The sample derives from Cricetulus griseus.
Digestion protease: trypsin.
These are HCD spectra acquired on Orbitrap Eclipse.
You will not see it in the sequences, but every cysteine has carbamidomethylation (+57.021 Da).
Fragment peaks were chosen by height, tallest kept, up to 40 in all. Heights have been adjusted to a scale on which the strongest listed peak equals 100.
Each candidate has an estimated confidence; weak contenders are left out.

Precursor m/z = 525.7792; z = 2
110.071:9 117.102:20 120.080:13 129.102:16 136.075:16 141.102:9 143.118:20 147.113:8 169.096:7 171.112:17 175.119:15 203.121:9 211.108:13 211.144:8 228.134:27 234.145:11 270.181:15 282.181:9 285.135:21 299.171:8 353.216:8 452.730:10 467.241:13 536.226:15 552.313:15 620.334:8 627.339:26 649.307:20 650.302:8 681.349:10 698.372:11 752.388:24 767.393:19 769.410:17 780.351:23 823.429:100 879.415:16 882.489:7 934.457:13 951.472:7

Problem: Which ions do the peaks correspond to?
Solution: 823.43 y7, 228.13 b2, 752.39 y6, 136.08 Y immonium, 552.31 y4, 175.12 y1, 211.11 b2-17, 467.24 y8-18^2, 934.46 y8-17, 681.35 y5, 299.17 b3

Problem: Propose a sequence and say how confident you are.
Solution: VQAAEYTLR [0.99]